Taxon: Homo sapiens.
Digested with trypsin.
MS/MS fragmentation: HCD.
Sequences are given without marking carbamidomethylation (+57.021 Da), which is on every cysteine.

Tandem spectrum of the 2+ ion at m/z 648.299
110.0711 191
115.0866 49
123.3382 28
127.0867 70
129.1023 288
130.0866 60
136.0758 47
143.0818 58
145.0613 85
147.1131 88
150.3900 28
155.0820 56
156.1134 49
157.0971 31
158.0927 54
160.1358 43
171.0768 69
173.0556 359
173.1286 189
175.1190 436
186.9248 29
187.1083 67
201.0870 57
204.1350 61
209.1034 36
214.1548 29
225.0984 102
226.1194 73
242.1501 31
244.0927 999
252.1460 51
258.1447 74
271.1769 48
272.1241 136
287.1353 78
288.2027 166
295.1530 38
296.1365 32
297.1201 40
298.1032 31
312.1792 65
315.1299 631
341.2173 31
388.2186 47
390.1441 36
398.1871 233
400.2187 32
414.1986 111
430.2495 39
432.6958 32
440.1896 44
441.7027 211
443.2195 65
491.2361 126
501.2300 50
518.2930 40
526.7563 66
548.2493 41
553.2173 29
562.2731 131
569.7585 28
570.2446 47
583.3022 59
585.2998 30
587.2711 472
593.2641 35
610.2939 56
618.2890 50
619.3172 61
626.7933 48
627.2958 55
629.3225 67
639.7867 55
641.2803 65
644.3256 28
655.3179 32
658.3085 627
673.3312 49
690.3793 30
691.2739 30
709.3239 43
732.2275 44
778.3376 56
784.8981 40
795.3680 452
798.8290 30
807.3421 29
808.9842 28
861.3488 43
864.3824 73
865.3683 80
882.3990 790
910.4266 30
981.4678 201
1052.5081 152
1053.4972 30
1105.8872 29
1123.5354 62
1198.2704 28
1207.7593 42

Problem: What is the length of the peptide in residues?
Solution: Peptide length = 12 residues.

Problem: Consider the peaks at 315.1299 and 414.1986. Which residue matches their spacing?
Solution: Delta = 99.0687; match: valine (V) (residue mass 99.0684).

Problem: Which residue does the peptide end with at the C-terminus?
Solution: Arginine, symbol R.

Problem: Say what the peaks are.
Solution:
175.1190 y1
312.1792 y2
443.2195 y3
587.2711 y5
658.3085 y6
795.3680 y7
398.1871 y7^2
882.3990 y8
441.7027 y8^2
981.4678 y9
491.2361 y9^2
1052.5081 y10
526.7563 y10^2
1123.5354 y11
562.2731 y11^2
173.0556 b1
244.0927 b2
315.1299 b3
414.1986 b4
501.2300 b5
709.3239 b7
158.0927 y1-NH3
295.1530 y2-NH3
570.2446 y5-NH3
641.2803 y6-NH3
778.3376 y7-NH3
864.3824 y8-H2O
865.3683 y8-NH3
432.6958 y8-H2O^2
297.1201 b3-H2O
145.0613 a1
287.1353 a3
639.7867 p-NH3^2
115.0866 internal-AA-CO
143.0818 internal-AA
187.1083 internal-VS
209.1034 internal-HA
225.0984 internal-SH
242.1501 internal-AAV
258.1447 internal-AVS
296.1365 internal-SHA
110.0711 imm H

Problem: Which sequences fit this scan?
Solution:
* [Carbamyl]-EAAVSHAGSMHR [secure]

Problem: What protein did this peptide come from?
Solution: Nck-associated protein 1 (NCKAP1, Q9Y2A7), residues 329 to 340.